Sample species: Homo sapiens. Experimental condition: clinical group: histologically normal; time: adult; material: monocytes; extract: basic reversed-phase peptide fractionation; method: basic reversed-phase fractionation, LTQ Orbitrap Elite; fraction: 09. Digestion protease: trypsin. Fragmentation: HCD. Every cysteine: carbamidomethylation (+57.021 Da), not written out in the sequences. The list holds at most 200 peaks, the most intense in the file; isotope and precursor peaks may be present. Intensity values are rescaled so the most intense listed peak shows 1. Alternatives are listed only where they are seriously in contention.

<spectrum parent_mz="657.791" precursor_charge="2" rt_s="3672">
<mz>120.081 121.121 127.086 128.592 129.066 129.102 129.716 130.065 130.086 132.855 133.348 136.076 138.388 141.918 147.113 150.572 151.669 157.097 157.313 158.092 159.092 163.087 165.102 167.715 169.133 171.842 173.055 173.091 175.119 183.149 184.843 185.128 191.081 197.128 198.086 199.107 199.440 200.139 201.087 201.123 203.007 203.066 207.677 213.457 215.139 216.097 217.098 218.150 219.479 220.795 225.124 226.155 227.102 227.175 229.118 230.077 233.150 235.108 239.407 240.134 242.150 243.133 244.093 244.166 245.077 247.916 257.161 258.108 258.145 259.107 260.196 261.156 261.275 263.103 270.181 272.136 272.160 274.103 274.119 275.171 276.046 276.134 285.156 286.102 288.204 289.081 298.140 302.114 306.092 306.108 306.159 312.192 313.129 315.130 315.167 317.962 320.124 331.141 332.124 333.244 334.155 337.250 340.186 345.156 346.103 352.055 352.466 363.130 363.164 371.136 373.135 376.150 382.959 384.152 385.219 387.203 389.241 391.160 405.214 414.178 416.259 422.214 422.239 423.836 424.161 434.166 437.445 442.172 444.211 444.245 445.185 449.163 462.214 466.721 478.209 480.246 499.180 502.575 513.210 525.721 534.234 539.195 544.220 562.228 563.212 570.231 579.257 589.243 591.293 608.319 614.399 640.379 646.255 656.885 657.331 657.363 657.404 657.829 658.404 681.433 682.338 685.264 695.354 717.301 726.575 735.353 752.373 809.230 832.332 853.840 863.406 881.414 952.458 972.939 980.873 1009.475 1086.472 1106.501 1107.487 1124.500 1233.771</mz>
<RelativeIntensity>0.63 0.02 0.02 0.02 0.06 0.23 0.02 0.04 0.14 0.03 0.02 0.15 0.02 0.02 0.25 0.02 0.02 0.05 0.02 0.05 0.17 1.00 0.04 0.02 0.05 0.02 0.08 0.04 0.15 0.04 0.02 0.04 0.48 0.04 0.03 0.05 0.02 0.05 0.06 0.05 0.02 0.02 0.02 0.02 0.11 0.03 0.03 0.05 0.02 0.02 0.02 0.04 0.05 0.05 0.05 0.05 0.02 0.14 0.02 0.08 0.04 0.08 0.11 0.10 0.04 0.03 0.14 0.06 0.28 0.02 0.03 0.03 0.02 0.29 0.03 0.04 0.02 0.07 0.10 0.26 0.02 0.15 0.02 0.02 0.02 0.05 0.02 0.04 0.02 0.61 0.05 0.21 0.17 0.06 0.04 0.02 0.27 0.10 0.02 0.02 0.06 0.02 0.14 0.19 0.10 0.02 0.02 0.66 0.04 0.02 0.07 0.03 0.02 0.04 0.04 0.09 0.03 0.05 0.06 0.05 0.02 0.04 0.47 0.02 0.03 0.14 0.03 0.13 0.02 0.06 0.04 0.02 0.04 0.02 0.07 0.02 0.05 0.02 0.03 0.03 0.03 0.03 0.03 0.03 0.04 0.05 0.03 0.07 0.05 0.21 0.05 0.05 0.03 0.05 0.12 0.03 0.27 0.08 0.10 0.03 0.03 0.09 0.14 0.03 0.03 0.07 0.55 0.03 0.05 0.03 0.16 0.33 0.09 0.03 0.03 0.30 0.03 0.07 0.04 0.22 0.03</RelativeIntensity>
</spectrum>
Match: [Carbamyl]-FDGAEGSWFQK (very high)
Modifications: carbamylation on the N-terminus; Intensity explained: 57%; From protein: Rho guanine nucleotide exchange factor 1 (ARHGEF1, Q92888); Precursor neutral mass: 1313.567 Da; Order taken from the database: none
Labelled peaks: 120.081 imm. F, 129.066 internal GA, 129.102 y1-H2O, 130.086 y1-NH3, 147.113 y1, 159.092 imm. W, 163.087 a1, 173.055 internal DG, 173.091 internal AE-CO, 191.081 b1, 201.087 internal AE, 244.093 internal DGA, 257.161 y2-H2O, 258.108 internal GAE, 258.145 y2-NH3, 274.103 internal EGS, 274.119 internal SW, 275.171 y2, 276.134 internal FQ, 306.108 b2, 306.159 internal WF-CO, 313.129 internal GSW-H2O, 315.130 internal GAEG, 331.141 internal GSW, 334.155 internal WF, 363.130 b3, 373.135 internal DGAE, 405.214 y3-NH3, 422.239 y3, 434.166 b4, 462.214 internal WFQ, 478.209 internal GSWF, 563.212 b5, 591.293 y4-NH3, 608.319 y4, 695.354 y5, 752.373 y6, 863.406 y7-H2O, 881.414 y7, 952.458 y8, 1009.475 y9, 1124.500 y10